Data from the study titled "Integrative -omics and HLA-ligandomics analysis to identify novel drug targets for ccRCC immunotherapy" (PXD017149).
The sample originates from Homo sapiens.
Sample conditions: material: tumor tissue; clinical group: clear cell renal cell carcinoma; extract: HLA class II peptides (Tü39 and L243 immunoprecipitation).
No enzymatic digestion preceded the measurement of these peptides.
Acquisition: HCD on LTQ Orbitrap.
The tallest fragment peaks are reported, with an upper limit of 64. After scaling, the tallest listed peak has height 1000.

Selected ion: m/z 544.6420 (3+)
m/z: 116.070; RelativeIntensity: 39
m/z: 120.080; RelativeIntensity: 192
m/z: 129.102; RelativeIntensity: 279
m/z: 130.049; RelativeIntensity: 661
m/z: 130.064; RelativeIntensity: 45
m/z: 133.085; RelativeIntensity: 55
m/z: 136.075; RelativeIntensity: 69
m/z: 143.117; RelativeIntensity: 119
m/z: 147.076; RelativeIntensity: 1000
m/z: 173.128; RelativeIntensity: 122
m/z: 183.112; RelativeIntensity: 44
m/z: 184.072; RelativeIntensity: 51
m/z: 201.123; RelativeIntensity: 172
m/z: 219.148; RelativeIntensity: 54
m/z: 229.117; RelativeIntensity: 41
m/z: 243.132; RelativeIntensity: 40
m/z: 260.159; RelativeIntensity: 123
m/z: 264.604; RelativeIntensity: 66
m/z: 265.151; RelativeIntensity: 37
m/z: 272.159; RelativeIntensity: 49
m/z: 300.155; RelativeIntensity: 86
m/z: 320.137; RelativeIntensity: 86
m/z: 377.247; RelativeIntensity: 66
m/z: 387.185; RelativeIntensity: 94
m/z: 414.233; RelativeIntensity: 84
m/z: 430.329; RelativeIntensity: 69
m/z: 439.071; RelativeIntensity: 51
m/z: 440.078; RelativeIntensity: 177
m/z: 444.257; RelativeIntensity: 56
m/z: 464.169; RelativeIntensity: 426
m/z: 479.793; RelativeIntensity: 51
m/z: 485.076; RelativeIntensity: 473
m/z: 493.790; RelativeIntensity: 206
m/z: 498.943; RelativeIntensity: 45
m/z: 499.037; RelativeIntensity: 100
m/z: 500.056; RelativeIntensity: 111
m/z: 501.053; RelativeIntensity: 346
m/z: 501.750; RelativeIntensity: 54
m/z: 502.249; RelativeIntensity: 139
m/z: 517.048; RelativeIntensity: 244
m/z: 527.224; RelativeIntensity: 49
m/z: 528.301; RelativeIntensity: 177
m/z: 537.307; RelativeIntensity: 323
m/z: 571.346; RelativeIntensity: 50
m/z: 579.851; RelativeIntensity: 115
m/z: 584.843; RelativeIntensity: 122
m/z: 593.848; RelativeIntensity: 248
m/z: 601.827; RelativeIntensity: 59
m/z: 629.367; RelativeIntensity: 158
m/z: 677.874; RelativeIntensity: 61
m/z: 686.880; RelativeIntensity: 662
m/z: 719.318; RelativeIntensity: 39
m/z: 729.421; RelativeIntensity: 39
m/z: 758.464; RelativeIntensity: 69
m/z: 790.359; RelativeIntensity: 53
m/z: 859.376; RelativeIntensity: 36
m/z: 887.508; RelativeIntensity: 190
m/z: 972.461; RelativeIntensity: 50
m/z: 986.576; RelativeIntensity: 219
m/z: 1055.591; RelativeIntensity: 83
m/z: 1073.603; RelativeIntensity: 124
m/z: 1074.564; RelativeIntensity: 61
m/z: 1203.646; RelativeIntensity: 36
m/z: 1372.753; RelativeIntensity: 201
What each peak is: 147.076 (y1+), 686.880 (b13++), 130.049 (y1-NH3+), 537.307 (b10++), 593.848 (b11++), 986.576 (b9+), 493.790 (b9++), 1372.753 (b13+), 120.080 (immonium F), 887.508 (b8+), 528.301 (b10-H2O++), 201.123 (internal SL), 629.367 (b12++), 1073.603 (b10+), 260.159 (y2+), 584.843 (b11-H2O++), 173.128 (internal SL-CO), 143.117 (a2+), 387.185 (internal SLAD), 300.155 (internal LAD), 1055.591 (b10-H2O+), 758.464 (b7+), 677.874 (b13-H2O++), 444.257 (b8++), 272.159 (internal SLA), 183.112 (internal SL-H2O), 229.117 (internal EV), 243.132 (y2-NH3+)
Shortlist:
1. GLKGRVFEVSLADLQ	0.99
PTMs: none; Formula: C73H122N20O22; Theoretical neutral mass: 1630.9043 Da; Bond coverage: 8 of 14; Taxon: Homo sapiens; Measured neutral mass: 1630.904 Da; Residues whose order the peaks leave open: G1-F7